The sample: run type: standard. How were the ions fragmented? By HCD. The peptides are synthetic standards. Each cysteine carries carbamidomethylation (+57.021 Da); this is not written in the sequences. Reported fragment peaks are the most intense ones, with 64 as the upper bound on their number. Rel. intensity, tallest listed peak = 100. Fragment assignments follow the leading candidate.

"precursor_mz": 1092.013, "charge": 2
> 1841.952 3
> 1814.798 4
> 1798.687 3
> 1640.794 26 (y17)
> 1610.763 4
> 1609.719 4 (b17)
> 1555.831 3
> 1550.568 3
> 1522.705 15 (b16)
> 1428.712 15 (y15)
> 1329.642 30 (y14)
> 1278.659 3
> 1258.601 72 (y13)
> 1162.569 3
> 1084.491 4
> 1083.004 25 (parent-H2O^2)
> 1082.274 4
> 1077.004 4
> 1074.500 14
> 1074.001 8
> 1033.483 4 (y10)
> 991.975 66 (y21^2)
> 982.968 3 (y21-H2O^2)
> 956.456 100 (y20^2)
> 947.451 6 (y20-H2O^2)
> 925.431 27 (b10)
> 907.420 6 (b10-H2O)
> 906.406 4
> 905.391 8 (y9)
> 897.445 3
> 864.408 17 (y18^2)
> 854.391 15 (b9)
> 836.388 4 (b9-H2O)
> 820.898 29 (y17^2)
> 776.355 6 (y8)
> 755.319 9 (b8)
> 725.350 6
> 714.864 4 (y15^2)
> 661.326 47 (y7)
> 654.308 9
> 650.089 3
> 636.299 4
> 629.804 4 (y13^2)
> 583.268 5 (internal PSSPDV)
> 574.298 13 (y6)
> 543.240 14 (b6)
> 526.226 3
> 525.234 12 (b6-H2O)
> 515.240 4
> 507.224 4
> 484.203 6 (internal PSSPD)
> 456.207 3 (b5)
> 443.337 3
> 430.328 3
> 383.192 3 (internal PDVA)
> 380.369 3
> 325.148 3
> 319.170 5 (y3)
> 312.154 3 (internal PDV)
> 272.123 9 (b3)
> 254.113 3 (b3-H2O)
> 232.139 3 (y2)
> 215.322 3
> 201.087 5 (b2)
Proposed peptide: AEAPSSPDVAPAGKEDSPSASGR
ID confidence: secure
Calculated mass: 2182.0138 Da
Intensity explained: 85%
Bonds covered: 14 of 22
Residues whose order the peaks leave open: A1-E2, P4-S5, P7-D8, P11-G13, P18-A20, G22-R23